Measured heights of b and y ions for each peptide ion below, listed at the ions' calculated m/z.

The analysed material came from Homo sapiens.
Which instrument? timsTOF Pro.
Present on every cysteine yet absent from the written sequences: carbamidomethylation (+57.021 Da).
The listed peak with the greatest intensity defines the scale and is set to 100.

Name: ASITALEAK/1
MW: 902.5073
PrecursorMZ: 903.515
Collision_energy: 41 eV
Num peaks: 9
218.150 62 y(2)
347.193 62 y(3)
373.208 35 b(4)
444.245 43 b(5)
460.277 45 y(4)
557.329 72 b(6)
632.361 57 y(6)
686.372 60 b(7)
757.409 100 b(8)

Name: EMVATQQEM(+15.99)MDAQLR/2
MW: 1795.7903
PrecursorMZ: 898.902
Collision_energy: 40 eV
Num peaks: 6
416.262 85 y(3)
431.196 100 b(4)
602.326 71 y(5)
660.302 61 b(6)
1137.503 41 y(9)
1381.543 77 b(12)

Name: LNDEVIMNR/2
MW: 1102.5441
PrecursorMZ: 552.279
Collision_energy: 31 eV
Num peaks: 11
289.162 15 y(2)
343.161 45 b(3)
420.202 37 y(3)
472.204 24 b(4)
533.286 43 y(4)
571.272 57 b(5)
632.355 100 y(5)
684.356 61 b(6)
761.397 37 y(6)
876.424 65 y(7)
990.467 46 y(8)

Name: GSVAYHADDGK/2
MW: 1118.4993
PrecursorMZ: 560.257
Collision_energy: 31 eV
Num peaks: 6
434.188 100 y(4)
505.225 86 y(5)
615.289 66 b(6)
642.284 83 y(6)
805.348 82 y(7)
876.385 77 y(8)

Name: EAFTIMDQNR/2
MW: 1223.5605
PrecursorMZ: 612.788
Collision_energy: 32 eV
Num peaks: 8
348.155 37 b(3)
417.220 47 y(3)
449.203 27 b(4)
532.247 100 y(4)
663.288 91 y(5)
776.372 25 y(6)
877.420 74 y(7)
1024.488 24 y(8)

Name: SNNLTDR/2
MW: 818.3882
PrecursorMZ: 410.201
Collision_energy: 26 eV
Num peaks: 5
290.146 80 y(2)
391.194 44 y(3)
504.278 70 y(4)
618.321 100 y(5)
732.363 48 y(6)

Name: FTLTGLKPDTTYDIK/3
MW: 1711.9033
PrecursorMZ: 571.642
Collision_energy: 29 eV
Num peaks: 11
260.197 62 y(2)
625.835 43 y(11)++
639.335 24 y(5)
676.359 59 y(12)++
732.901 100 y(13)++
783.425 61 y(14)++
783.906 31 b(14)++
952.462 69 y(8)
1080.557 46 y(9)
1193.641 24 y(10)
1250.663 10 y(11)

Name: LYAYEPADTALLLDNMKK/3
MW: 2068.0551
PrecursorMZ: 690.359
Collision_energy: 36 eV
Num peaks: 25
277.155 26 b(2)
348.192 22 b(3)
406.248 25 y(3)
487.789 30 y(8)++
511.255 14 b(4)
520.291 26 y(4)
631.345 23 y(11)++
635.318 15 y(5)
640.298 24 b(5)
666.863 24 y(12)++
715.390 100 y(13)++
748.402 31 y(6)
779.911 20 y(14)++
808.388 12 b(7)
861.443 17 y(15)++
861.486 27 y(7)
896.961 13 y(16)++
974.570 16 y(8)
978.493 12 y(17)++
1045.607 21 y(9)
1146.655 15 y(10)
1208.583 18 b(11)
1261.682 2 y(11)
1332.719 10 y(12)
1429.772 14 y(13)

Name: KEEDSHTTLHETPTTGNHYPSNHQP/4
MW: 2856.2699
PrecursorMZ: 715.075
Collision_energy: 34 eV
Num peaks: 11
387.187 68 b(3)
589.246 25 b(5)
654.297 100 b(11)++
679.316 52 y(6)
704.821 81 b(12)++
882.905 70 b(16)++
928.401 39 b(8)
939.927 54 b(17)++
1008.456 58 b(18)++
1041.485 47 b(9)
1239.052 44 b(22)++

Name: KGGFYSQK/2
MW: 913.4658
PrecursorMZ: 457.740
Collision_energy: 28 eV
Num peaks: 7
275.171 100 y(2)
525.267 72 y(4)
553.277 85 b(5)
640.309 89 b(6)
672.335 98 y(5)
729.357 80 y(6)
786.378 73 y(7)

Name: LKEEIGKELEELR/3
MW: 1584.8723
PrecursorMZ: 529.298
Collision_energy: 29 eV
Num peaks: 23
288.203 7 y(2)
330.190 34 y(5)++
371.229 12 b(3)
417.246 20 y(3)
458.759 27 y(7)++
487.269 52 y(8)++
500.271 41 b(4)
543.811 75 y(9)++
546.288 100 y(4)
608.333 30 y(10)++
613.356 16 b(5)
659.372 58 y(5)
670.377 13 b(6)
672.854 13 y(11)++
736.901 29 y(12)++
788.415 65 y(6)
798.472 11 b(7)
916.510 12 y(7)
973.531 19 y(8)
1040.599 25 b(9)
1086.615 11 y(9)
1169.641 13 b(10)
1344.701 3 y(11)

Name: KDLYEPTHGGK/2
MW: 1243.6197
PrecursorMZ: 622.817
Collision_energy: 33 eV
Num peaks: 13
244.129 44 b(2)
261.156 32 y(3)
357.213 42 b(3)
398.215 61 y(4)
499.262 62 y(5)
520.277 37 b(4)
596.315 100 y(6)
649.319 39 b(5)
725.358 59 y(7)
888.421 33 y(8)
1001.505 40 y(9)
1098.521 30 b(10)
1116.532 41 y(10)

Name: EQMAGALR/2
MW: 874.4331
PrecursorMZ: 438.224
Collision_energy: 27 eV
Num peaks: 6
359.240 54 y(3)
416.262 45 y(4)
487.299 51 y(5)
618.339 100 y(6)
701.329 30 b(7)
746.398 47 y(7)